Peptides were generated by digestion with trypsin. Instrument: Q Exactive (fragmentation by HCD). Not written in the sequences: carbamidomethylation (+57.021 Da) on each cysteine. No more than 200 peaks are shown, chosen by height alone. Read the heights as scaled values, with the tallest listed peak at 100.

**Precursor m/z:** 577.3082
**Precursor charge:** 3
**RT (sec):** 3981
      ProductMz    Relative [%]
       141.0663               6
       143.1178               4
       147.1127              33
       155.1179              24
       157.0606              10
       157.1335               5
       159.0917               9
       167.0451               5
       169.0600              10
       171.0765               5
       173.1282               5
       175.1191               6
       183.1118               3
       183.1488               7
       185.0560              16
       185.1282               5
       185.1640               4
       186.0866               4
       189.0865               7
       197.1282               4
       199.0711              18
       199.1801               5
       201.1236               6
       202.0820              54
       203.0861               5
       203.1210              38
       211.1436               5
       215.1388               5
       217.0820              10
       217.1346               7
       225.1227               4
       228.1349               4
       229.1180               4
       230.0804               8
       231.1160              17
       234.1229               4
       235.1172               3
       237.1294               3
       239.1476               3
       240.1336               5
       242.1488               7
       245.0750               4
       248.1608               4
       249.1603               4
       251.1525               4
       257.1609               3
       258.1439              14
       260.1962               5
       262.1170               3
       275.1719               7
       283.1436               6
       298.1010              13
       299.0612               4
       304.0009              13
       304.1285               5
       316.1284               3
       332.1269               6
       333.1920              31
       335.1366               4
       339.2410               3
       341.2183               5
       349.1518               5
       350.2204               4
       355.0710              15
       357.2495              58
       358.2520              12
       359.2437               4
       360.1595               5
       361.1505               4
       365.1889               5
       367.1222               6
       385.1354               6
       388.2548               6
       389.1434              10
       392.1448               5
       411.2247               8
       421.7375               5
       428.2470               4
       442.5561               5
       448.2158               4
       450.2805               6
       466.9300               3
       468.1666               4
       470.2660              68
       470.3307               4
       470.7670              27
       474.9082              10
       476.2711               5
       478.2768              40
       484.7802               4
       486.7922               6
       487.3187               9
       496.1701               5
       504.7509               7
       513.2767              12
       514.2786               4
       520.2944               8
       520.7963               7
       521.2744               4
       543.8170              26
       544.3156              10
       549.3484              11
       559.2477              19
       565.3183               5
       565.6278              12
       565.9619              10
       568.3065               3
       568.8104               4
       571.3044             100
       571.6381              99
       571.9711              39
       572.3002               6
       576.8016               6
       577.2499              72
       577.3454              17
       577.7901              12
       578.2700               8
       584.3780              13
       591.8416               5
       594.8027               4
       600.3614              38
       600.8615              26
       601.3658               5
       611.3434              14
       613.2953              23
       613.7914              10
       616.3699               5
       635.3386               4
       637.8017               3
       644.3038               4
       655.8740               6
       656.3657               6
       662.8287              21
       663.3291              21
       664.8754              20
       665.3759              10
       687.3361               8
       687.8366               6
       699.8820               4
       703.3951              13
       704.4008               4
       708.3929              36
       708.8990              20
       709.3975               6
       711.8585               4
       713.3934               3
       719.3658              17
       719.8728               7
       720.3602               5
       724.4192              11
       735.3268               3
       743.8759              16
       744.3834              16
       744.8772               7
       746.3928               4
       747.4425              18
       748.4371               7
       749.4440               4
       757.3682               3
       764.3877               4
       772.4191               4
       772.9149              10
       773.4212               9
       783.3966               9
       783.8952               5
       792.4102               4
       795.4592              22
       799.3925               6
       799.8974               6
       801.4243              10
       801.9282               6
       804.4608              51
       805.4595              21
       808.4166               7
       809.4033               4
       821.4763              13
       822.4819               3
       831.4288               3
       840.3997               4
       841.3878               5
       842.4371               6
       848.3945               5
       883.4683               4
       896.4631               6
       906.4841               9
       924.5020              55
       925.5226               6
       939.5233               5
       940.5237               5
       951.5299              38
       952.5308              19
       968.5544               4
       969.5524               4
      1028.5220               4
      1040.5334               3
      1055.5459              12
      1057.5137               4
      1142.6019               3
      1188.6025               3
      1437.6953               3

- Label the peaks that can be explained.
  y1 147.1127, b2-NH3 169.0600, b2 186.0866, y2-H2O 257.1609, y2-NH3 258.1439, y2 275.1719, b3-NH3 298.1010, int(VLQ) 341.2183, b4-NH3 385.1354, y3 388.2548, y8-NH3(2+) 478.2768, y8(2+) 486.7922, y4 487.3187, int(EINR) 513.2767, int(EINR)+i 514.2786, y9(2+) 543.8170, y9(2+)+i 544.3156, precursor-H2O(3+) 571.3044, precursor-H2O(3+)+i 571.6381, precursor-H2O(3+)+2i 571.9711, precursor-H2O(3+)+3i 572.3002, y10-NH3(2+) 591.8416, y10(2+) 600.3614, y10(2+)+i 600.8615, y10(2+)+2i 601.3658, b11-H2O(2+) 613.2953, b11-H2O(2+)+i 613.7914, y5 616.3699, y11-H2O(2+) 655.8740, y11-NH3(2+) 656.3657, b12-H2O(2+) 662.8287, b12-H2O(2+)+i 663.3291, y11(2+) 664.8754, y11(2+)+i 665.3759, y12-NH3(2+) 699.8820, y6 703.3951, y6+i 704.4008, y12(2+) 708.3929, y12(2+)+i 708.8990, y12(2+)+2i 709.3975, b13-H2O(2+) 719.3658, b13-H2O(2+)+i 719.8728, y13-NH3(2+) 764.3877, y13(2+) 772.9149, y13(2+)+i 773.4212, b14-H2O(2+) 783.3966, b14-H2O(2+)+i 783.8952, b14(2+) 792.4102, y14(2+) 801.4243, y14(2+)+i 801.9282

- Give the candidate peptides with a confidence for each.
  1. QGESEINRISEVLQK (confident, 99%)
Likely also present: SNFGYNIPLK (2+), giving b2 202.0820, y2 260.1962, b3 349.1518, y3 357.2495, y4 470.3307, y5 584.3780, y6 747.4425, y7 804.4608, y8 951.5299